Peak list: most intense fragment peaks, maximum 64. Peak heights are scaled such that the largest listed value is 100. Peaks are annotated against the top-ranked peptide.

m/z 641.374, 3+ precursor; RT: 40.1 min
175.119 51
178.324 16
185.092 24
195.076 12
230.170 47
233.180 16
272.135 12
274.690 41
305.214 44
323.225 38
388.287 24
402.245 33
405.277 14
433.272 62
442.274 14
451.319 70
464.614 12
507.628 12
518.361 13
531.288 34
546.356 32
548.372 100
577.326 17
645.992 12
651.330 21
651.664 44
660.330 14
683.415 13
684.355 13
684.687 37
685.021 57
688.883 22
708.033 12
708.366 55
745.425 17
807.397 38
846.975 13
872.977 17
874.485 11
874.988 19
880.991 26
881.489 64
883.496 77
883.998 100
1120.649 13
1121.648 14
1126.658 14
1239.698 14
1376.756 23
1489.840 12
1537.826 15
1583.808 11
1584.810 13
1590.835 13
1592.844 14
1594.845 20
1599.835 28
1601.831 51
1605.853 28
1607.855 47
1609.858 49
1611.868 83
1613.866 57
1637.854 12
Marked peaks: 175.119: y1, 402.245: y3, 531.288: y4, 660.330: y5, 807.397: y6, 1239.698: y7, 1376.756: y8, 688.883: y8²⁺, 1489.840: y9, 745.425: y9²⁺, 433.272: b1, 546.356: b2, 683.415: b3, 272.135: y2-NH3, 405.277: a1, 518.361: a2, 305.214: tag ion
Candidate: [TMTpro]-QIHK[TMTpro]FEELNR
Estimated probability: 99%
Modified residues: a TMTpro tag on the N-terminus and a TMTpro tag on K4; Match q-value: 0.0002; Protein: Eukaryotic translation initiation factor 3 subunit L (EIF3L, Q9Y262); Residues: 546-555; Observed mass: 1921.100 Da

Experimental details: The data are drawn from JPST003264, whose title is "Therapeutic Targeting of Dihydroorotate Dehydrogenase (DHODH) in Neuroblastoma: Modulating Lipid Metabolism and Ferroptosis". Material from Homo sapiens was analysed. Recorded for this sample: strain: SK-N-BE(2)C; material: cells; medium: DMEM with 10% fetal bovine serum; mixed conditions: Regorafenib vs DMSO vehicle, DHODH shRNA knockdown vs LacZ control; fraction: fraction 7. Proteins were subjected to digestion with trypsin. Fragment spectra were generated by HCD and measured on Orbitrap Fusion Lumos.